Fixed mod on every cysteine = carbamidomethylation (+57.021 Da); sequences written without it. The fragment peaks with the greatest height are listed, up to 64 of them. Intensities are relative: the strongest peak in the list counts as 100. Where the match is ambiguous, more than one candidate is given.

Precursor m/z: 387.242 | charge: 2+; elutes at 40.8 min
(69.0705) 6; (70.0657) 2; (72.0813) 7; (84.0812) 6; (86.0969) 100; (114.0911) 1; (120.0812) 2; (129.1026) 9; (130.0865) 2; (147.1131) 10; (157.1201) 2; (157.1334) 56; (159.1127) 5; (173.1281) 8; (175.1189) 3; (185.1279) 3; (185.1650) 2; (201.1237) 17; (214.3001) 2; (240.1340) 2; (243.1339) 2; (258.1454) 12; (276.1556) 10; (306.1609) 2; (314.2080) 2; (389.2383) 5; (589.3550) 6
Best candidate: AISLIEK
Conf.: 0.95
PTMs: none | Elemental formula: C35H64N8O11 | Order taken from the database: A1-I2, S3-L4
Fragment matches:
mz,ion
86.0969,immonium L/I
157.1334,a2
201.1237,IS internal
258.1454,y2-H2O
147.1131,y1
276.1556,y2
129.1026,y1-H2O
173.1281,IS-CO internal
84.0812,immonium K-NH3
589.3550,y5
389.2383,y3
185.1279,b2
243.1339,IE internal
130.0865,y1-NH3
314.2080,ISL internal

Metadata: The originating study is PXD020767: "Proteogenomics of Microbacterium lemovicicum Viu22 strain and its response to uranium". The sample was prepared from Microbacterium sp. LEw-1055. Recorded for this sample: strain: Viu22. The peptides result from digestion with trypsin. The instrument in this experiment was Q Exactive HF.